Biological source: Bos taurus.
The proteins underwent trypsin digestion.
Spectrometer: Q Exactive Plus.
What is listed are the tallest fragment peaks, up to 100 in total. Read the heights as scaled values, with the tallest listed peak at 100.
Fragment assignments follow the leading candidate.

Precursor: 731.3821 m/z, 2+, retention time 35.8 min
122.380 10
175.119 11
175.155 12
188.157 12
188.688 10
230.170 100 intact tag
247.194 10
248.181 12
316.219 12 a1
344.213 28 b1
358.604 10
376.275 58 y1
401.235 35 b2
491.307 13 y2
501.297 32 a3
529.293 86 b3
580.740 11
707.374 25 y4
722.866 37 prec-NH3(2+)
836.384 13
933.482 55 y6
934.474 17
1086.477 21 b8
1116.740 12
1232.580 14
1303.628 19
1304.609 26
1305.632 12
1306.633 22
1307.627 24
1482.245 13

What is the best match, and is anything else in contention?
{"[+229.1629]-NGQPESEDK[+229.1629]": "very strong, 99%"}

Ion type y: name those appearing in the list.
y1, y2, y4 and y6.

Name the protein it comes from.
Ig-like domain-containing protein (A0A3Q1M3L6), residues 290 to 298; it is shared, with other genes numbering 2.